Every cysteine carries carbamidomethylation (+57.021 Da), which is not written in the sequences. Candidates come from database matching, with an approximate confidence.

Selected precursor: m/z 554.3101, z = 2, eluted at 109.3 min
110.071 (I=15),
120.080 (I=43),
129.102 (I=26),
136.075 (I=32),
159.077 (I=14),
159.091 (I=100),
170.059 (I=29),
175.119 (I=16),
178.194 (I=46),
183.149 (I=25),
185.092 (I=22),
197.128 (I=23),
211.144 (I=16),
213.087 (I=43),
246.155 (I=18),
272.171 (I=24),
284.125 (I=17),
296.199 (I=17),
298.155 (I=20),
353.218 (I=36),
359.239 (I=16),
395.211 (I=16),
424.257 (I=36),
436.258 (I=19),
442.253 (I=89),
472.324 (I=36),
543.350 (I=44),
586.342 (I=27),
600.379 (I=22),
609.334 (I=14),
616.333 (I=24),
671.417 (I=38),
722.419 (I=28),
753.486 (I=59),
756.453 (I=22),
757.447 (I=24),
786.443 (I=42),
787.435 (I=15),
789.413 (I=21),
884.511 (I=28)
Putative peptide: [Gln->pyro-Glu]-QLPDAQLLAR (near certain)
Mods: cyclisation to pyroglutamate on the N-terminus
Elemental formula: C49H82N14O15
Calculated monoisotopic mass: 1106.6084 Da
Precursor mass error: -2.5 ppm
Matched intensity: 26%
Backbone bonds with an ion: 8 of 9
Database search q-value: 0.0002
Protein: Prostaglandin G/H synthase 1 (PTGS1, P23219)
Observed mass: 1106.606 Da
Stretches of unproven order: Q1-L2
Annotation: 175.119 (y1); 197.128 (a2); 246.155 (y2); 284.125 (internal PDA); 359.239 (y3); 442.253 (y8++); 472.324 (y4); 600.379 (y5); 671.417 (y6); 786.443 (y7)

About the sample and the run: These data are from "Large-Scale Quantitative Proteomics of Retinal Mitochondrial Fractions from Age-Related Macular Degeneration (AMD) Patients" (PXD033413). The specimen is from Homo sapiens. Sample conditions: material: retinal pigment epithelium, organelle-enriched fraction; clinical group: no AMD (Minnesota Grading System stage 1). The digesting enzyme was trypsin. Instrument = Orbitrap Fusion Lumos.